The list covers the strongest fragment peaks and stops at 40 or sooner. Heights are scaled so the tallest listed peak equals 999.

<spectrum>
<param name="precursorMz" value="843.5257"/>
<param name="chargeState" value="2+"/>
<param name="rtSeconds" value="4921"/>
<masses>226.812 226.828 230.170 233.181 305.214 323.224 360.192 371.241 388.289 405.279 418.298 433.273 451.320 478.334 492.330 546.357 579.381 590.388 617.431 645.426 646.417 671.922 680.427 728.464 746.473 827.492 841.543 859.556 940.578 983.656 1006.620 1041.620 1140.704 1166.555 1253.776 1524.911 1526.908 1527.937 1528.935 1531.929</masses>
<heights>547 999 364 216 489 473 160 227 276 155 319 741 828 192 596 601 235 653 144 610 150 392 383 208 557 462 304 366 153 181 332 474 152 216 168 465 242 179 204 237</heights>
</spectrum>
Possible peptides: {"(tmtpro)-QLVTIFTQK(tmtpro)": "99%"}
Modified residues: a TMTpro tag on the N-terminus and a TMTpro tag on K9; Mass error: -0.3 ppm; Explained intensity: 50%; Cleavages seen: 8 of 8; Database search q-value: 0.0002; Organism: Bdellovibrio bacteriovorus
Assigned peaks: cleaved tag 305.214; a1 405.279; b1 433.273; y1 451.320; b2 546.357; y2 579.381; a3 617.431; b3 645.426; y3 680.427; b4-H2O 728.464; b4 746.473; y4 827.492; b5-H2O 841.543; b5 859.556; y5 940.578; b6 1006.620; y6 1041.620; y7 1140.704; y8 1253.776

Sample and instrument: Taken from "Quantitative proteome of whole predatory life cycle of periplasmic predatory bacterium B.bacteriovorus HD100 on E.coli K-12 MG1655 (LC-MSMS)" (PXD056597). The biological source of the sample is Bdellovibrio bacteriovorus HD100. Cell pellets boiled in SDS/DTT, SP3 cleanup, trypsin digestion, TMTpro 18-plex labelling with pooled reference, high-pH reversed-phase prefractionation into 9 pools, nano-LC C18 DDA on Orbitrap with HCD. Sample conditions: strain: HD100 and K-12 MG1655; material: cell pellet; genotype: wild type; medium: Ca/HEPES buffer. The peptides result from digestion with trypsin. Mass spectrometer used: Orbitrap Fusion Lumos.